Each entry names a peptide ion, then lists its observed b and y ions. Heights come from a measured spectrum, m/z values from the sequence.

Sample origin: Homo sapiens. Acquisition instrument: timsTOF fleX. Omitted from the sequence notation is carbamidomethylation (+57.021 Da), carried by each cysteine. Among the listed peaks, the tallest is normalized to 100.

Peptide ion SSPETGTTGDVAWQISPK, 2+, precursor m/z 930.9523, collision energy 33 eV
331.198 86 (y3)
401.167 61 (b4)
444.282 38 (y4)
502.214 15 (b5)
559.236 76 (b6)
572.340 35 (y5)
660.284 100 (b7)
758.420 30 (y6)
761.331 36 (b8)
829.457 12 (y7)
933.380 15 (b10)
1043.552 25 (y9)
1100.573 23 (y10)
1359.690 23 (y13)
1417.623 27 (b14)
1617.739 6 (b16)

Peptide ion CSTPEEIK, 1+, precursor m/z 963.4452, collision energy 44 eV
389.239 66 (y3)
615.335 100 (y5)
704.256 68 (b6)
716.383 55 (y6)
817.340 49 (b7)

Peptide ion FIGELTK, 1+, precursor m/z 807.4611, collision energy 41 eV
248.160 100 (y2)
447.224 19 (b4)
547.309 56 (y5)
560.308 44 (b5)
661.356 57 (b6)

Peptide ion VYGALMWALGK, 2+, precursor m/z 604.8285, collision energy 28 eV
263.139 47 (b2)
317.218 60 (y3)
320.160 44 (b3)
388.255 15 (y4)
504.282 36 (b5)
574.335 33 (y5)
705.375 44 (y6)
818.459 69 (y7)
821.401 30 (b7)
889.496 39 (y8)
946.518 100 (y9)
1005.523 15 (b9)
1109.581 23 (y10)